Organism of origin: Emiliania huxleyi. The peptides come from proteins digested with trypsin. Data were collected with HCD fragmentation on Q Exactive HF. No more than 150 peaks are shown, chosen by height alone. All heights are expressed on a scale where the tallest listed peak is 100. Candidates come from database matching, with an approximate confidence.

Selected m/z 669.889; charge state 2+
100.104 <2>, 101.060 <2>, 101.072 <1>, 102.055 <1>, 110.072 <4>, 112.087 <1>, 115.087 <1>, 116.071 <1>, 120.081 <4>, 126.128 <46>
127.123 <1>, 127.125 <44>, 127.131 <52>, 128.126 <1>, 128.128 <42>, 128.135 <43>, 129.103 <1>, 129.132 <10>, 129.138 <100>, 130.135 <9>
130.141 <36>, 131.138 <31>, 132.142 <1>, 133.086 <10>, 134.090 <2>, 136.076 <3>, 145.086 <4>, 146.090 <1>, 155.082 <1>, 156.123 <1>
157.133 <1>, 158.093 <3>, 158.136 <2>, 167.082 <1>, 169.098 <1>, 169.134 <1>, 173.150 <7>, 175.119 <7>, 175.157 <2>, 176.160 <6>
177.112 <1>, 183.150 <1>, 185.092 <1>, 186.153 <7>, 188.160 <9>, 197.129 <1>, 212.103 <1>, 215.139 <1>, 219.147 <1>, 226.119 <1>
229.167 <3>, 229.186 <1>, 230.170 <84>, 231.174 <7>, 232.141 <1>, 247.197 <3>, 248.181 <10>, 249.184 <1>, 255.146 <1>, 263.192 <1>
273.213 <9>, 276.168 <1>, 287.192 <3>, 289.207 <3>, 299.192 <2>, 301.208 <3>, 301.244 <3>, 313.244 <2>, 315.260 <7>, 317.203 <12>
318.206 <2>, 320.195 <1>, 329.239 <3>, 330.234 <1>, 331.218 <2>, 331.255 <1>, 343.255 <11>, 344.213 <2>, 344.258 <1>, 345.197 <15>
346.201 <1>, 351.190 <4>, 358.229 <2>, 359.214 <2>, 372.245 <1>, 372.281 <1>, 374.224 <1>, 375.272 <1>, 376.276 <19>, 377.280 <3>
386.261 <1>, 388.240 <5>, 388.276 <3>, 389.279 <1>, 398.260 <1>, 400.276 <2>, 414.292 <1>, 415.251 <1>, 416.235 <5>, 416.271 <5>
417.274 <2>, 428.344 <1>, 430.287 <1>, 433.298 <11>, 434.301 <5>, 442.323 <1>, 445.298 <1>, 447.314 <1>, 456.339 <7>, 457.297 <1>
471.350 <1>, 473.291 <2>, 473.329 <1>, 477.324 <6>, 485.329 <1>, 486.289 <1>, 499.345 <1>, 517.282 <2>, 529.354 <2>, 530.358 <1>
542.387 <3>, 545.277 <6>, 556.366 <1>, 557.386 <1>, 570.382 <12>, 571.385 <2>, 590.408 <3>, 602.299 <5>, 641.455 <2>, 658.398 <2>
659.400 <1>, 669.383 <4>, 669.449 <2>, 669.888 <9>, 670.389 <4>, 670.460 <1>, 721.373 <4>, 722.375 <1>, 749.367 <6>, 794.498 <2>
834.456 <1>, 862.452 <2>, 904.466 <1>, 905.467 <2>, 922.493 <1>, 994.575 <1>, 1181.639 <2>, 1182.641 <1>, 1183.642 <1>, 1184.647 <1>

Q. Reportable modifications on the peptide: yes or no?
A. Modified: yes (a TMT 6/10/11-plex tag on the N-terminus and a TMT 6/10/11-plex tag on K8).

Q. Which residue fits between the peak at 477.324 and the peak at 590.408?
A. Observed 113.084, residue mass 113.084, matched to leucine or isoleucine (L/I).

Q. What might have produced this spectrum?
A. [+229.1629]-DAEGFITK[+229.1629] (very high)

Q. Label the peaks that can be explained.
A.
imm(E) 102.055
imm(F) 120.081
reporter ion 126.128
reporter ion 127.123
reporter ion 127.125
reporter ion 127.131
reporter ion 128.126
reporter ion 128.128
reporter ion 128.135
reporter ion 129.132
reporter ion 129.138
reporter ion 130.135
reporter ion 130.141
reporter ion 131.138
reporter ion iso1 132.142
cleaved tag 230.170
cleaved tag iso1 231.174
a1 317.203
a1 iso1 318.206
b1 345.197
b1 iso1 346.201
y1 376.276
y1 iso1 377.280
a2 388.240
b2 416.235
y2 477.324
a3 517.282
b3 545.277
y3 590.408
b4 602.299
prec^2 669.888
prec^2 iso1 670.389
a5 721.373
a5 iso1 722.375
b5 749.367
y5 794.498
a6 834.456
b6 862.452
y7 994.575

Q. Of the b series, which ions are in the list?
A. b1, b2, b3, b4, b5 and b6.

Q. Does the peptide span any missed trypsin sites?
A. No site was missed.

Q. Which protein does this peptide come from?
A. Leucine-rich repeat-containing N-terminal plant-type domain-containing protein (EMIHUDRAFT_125588, R1DXD0), residues 96 to 103; number of other genes with the same peptide: 1.